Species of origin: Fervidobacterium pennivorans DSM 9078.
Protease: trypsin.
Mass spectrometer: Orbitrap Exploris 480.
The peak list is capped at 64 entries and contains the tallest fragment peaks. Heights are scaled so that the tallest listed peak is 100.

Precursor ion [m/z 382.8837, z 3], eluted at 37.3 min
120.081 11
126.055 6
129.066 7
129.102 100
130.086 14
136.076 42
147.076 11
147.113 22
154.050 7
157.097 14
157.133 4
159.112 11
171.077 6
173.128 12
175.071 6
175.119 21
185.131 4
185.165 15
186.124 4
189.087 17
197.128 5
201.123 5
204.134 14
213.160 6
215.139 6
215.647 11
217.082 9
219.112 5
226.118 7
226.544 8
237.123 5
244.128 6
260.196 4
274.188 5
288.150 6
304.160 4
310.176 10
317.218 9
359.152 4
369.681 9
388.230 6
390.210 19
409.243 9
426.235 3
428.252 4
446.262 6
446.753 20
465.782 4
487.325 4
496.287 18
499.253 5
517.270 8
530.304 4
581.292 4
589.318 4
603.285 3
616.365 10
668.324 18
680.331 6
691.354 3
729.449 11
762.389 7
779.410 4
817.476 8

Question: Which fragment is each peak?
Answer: 147.11 is y1 +K, 204.13 is y2 +G, 317.22 is y3 +L, 159.11 is y3^2+, 446.26 is y4 +E, 616.37 is y6 +GL, 729.45 is y7 +L, 530.30 is y10^2+ +SDK, 175.07 is b2 +SS, 129.10 is y1-H2O, 130.09 is y1-NH3, 186.12 is y2-H2O, 428.25 is y4-H2O, 147.08 is a2

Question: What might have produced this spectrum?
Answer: SSDKLGLELGK, almost certain

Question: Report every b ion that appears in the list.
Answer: b2.

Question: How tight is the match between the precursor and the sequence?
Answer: The m/z calculates to 382.8837, so the error is +0.1 ppm.

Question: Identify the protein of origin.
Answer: Phosphate transport regulator related to PhoU (Ferpe_0820, H9UBP3), residues 170 to 180.